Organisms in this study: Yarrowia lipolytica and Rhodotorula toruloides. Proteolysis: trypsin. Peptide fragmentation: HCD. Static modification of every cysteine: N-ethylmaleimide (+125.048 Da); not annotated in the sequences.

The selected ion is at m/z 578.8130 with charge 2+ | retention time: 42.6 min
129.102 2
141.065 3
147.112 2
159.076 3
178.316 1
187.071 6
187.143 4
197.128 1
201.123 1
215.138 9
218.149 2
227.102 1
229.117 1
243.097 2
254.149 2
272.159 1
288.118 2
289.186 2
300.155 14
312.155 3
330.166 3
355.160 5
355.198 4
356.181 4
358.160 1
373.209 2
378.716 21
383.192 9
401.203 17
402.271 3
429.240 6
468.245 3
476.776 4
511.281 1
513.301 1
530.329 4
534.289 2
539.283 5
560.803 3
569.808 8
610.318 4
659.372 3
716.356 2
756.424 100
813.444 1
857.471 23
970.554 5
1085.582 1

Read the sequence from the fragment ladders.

Precursor m/z 578.8130 at 2+ works out to 1155.611 Da neutral mass.

y series, C-terminal residue first, counted from water plus a proton (19.018):
y1 147.112: +128.094 = K
y2 218.149: +71.037 = A
y3 289.186: +71.037 = A
y4 402.271: +113.085 = L/I
y5 530.329: +128.058 = Q
y6 659.372: +129.043 = E
y7 756.424: +97.052 = P
y8 857.471: +101.047 = T
y9 970.554: +113.083 = L/I
y10 1085.582: +115.028 = D
Whole peptide (MH+) minus the last y ion: 71.04 = A

The b ions, taken from the N-terminus, build up from a proton (1.007):
b? 187.071: +186.064 = a mass that would fit W, or A + D, or E + G
b? 300.155: +113.084 = L/I
b? 401.203: +101.048 = T

Result: ADLTPEQLAAK, 1155.614 Da (calculated). Note that the steps do not separate L from I.

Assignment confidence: high
Annotation:
y1-H2O 129.102
y1 147.112
a2 159.076
b2 187.071
LT-CO internal 187.143
LT-H2O internal 197.128
y2-NH3 201.123
LT internal 215.138
y2 218.149
PE internal 227.102
DL internal 229.117
a3 272.159
y3 289.186
b3 300.155
DLT-H2O internal 312.155
DLT internal 330.166
PEQ internal 355.160
a4 373.209
y7(2+) 378.716
b4-H2O 383.192
b4 401.203
y4 402.271
y8(2+) 429.240
PEQL internal 468.245
y9-H2O(2+) 476.776
y5-NH3 513.301
y5 530.329
y10-H2O(2+) 534.289
PEQLA internal 539.283
parent-H2O(2+) 569.808
PEQLAA internal 610.318
y6 659.372
y7 756.424
y8 857.471
y9 970.554
y10 1085.582